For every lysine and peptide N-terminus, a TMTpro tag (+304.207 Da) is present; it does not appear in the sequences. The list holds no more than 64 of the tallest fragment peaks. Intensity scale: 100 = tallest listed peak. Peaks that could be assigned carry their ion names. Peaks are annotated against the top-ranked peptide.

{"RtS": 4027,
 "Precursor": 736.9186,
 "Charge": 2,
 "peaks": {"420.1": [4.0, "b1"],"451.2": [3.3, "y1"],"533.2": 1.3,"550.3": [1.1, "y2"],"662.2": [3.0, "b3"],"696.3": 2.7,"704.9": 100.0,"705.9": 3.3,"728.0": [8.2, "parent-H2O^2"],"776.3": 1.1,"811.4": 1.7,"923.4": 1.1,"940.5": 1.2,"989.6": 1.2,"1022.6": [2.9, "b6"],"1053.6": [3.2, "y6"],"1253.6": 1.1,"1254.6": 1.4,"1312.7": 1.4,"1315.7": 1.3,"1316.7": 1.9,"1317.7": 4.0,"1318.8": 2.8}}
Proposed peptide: DIENM(ox)VK
How sure: almost certain
Cleavages seen: 4 of 6; Source protein: Stress-70 protein, mitochondrial (Hspa9, P38647); Species: Mus musculus; Precursor neutral mass: 1471.823 Da; Stretches of unproven order: I2-E3, N4-M5

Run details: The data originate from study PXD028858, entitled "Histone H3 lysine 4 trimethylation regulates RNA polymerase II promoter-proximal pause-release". The sample originates from Mus musculus. The study asks how acute loss of H3K4me3, induced by auxin-triggered degradation of the SET1/COMPASS subunit DPY30 in mouse embryonic stem cells, affects RNA polymerase II transcription. In this dataset the RNA polymerase II interactome is compared between DMSO-treated (0 h) and auxin-treated (8 h) DPY30-mAID cells, using RNA polymerase II and IgG immunoprecipitations quantified together by TMTpro multiplexing. Sample conditions: strain: E14 embryonic stem cells, DPY30-mAID; material: cells; extract: immunoprecipitate; mixed conditions: vehicle (DMSO) 0 h and auxin 8 h; anti-RNA polymerase II and IgG control pull-downs. Peptides were generated by digestion with trypsin. Acquisition details: instrument Orbitrap Fusion Lumos, fragmentation CID. MS2 resolution: low (0.5 m/z tolerance).